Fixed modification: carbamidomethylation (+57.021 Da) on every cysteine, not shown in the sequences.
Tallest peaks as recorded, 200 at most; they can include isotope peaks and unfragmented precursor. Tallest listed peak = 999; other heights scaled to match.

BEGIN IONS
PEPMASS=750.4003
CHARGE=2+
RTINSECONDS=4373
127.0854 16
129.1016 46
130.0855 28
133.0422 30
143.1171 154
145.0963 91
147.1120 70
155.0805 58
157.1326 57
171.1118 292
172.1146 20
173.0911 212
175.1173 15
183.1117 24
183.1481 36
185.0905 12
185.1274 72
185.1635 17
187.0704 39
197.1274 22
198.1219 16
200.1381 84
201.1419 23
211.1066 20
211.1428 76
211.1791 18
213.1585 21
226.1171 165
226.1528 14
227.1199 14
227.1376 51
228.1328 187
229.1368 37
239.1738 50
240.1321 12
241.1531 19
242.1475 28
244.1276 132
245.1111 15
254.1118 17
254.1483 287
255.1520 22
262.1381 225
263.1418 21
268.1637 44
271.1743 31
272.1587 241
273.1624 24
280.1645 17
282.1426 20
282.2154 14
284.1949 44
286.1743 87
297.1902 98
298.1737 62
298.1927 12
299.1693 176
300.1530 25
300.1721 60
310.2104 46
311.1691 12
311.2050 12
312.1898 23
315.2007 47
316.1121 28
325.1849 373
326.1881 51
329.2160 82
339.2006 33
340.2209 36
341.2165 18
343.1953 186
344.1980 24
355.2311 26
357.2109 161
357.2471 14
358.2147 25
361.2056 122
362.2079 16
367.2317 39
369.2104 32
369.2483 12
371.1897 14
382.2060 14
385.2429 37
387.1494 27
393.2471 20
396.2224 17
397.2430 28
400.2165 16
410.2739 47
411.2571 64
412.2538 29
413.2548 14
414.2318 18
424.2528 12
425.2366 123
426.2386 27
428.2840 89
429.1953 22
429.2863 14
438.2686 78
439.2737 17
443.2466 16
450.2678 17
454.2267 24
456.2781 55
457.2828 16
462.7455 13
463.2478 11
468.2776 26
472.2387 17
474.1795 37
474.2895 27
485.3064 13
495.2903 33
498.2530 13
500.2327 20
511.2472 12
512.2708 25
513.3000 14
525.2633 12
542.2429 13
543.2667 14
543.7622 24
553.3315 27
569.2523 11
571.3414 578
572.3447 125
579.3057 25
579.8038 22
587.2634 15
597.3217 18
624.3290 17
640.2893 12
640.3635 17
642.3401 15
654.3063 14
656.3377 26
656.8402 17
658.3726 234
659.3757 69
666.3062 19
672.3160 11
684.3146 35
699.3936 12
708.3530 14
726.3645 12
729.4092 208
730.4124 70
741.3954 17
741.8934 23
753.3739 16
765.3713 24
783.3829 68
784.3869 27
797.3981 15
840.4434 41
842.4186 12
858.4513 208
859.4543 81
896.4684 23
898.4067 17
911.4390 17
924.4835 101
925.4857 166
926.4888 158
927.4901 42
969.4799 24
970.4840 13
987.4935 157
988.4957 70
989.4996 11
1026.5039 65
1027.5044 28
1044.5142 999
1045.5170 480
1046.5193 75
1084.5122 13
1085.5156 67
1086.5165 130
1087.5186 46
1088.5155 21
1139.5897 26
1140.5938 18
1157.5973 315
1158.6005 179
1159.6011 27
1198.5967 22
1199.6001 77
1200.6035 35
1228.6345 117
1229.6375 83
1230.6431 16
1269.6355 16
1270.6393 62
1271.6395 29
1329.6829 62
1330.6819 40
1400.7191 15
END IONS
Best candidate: VATALGEEASPLVDK, probability 0.99
Backbone bonds with an ion: 14 of 14; Protein match: Apolipoprotein A-II (apoa2, A0A671WM58); Residues: 123-137; Measured neutral mass: 1498.786 Da
Peak annotations:
| m/z | ion |
|---|---|
| 147.1120 | y(1) |
| 262.1381 | y(2) |
| 361.2056 | y(3) |
| 474.2895 | y(4) |
| 571.3414 | y(5) |
| 658.3726 | y(6) |
| 729.4092 | y(7) |
| 858.4513 | y(8) |
| 987.4935 | y(9) |
| 1044.5142 | y(10) |
| 1157.5973 | y(11) |
| 579.3057 | y(11)(2+) |
| 1228.6345 | y(12) |
| 1329.6829 | y(13) |
| 1400.7191 | y(14) |
| 171.1118 | b(2) |
| 272.1587 | b(3) |
| 343.1953 | b(4) |
| 456.2781 | b(5) |
| 513.3000 | b(6) |
| 642.3401 | b(7) |
| 842.4186 | b(9) |
| 1026.5039 | b(11) |
| 1139.5897 | b(12) |
| 129.1016 | y(1)-H2O |
| 130.0855 | y(1)-NH3 |
| 244.1276 | y(2)-H2O |
| 245.1111 | y(2)-NH3 |
| 553.3315 | y(5)-H2O |
| 640.3635 | y(6)-H2O |
| 840.4434 | y(8)-H2O |
| 969.4799 | y(9)-H2O |
| 656.3377 | y(13)-H2O(2+) |
| 254.1483 | b(3)-H2O |
| 325.1849 | b(4)-H2O |
| 438.2686 | b(5)-H2O |
| 495.2903 | b(6)-H2O |
| 624.3290 | b(7)-H2O |
| 753.3739 | b(8)-H2O |
| 911.4390 | b(10)-H2O |
| 143.1171 | a(2) |
| 315.2007 | a(4) |
| 428.2840 | a(5) |
| 485.3064 | a(6) |
| 741.3954 | parent-H2O(2+) |
| 145.0963 | internal AT-CO |
| 155.0805 | internal AT-H2O |
| 157.1326 | internal AL-CO |
| 173.0911 | internal AT |
| 183.1481 | internal PL-CO |
| 185.0905 | internal SP |
| 185.1274 | internal AL |
| 185.1635 | internal LV-CO |
| 187.0704 | internal GE |
| 211.1428 | internal PL |
| 213.1585 | internal LV |
| 242.1475 | internal ALG |
| 268.1637 | internal TAL-H2O |
| 280.1645 | internal SPL-H2O |
| 282.1426 | internal LGE-H2O |
| 286.1743 | internal TAL |
| 298.1737 | internal SPL |
| 300.1530 | internal LGE |
| 310.2104 | internal PLV |
| 316.1121 | internal GEE |
| 357.2109 | internal ATAL |
| 369.2104 | internal ASPL |
| 371.1897 | internal ALGE |
| 387.1494 | internal GEEA |
| 397.2430 | internal SPLV |
| 425.2366 | internal PLVD |
| 429.1953 | internal LGEE |
| 172.1146 | b(2) isotope |
| 255.1520 | b(3)-H2O isotope |
| 263.1418 | y(2) isotope |
| 273.1624 | b(3) isotope |
| 326.1881 | b(4)-H2O isotope |
| 344.1980 | b(4) isotope |
| 358.2147 | internal ATAL isotope |
| 362.2079 | y(3) isotope |
| 426.2386 | internal PLVD isotope |
| 429.2863 | a(5) isotope |
| 439.2737 | b(5)-H2O isotope |
| 457.2828 | b(5) isotope |
| 572.3447 | y(5) isotope |
| 579.8038 | y(11)(2+) isotope |
| 656.8402 | y(13)-H2O(2+) isotope |
| 659.3757 | y(6) isotope |
| 730.4124 | y(7) isotope |
| 741.8934 | parent-H2O(2+) isotope |
| 859.4543 | y(8) isotope |
| 970.4840 | y(9)-H2O isotope |
| 988.4957 | y(9) isotope |
| 989.4996 | y(9) 2nd isotope |
| 1027.5044 | b(11) isotope |
| 1045.5170 | y(10) isotope |
| 1046.5193 | y(10) 2nd isotope |
| 1140.5938 | b(12) isotope |
| 1158.6005 | y(11) isotope |
| 1159.6011 | y(11) 2nd isotope |
| 1229.6375 | y(12) isotope |
| 1230.6431 | y(12) 2nd isotope |
| 1330.6819 | y(13) isotope |

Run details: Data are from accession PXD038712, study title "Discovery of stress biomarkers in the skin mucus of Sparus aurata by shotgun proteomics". The biological material was derived from Sparus aurata. Experimental condition: material: skin mucus; treatment: repeated net-handling. Proteins were subjected to digestion with trypsin. Measurements were performed with Q Exactive as the instrument.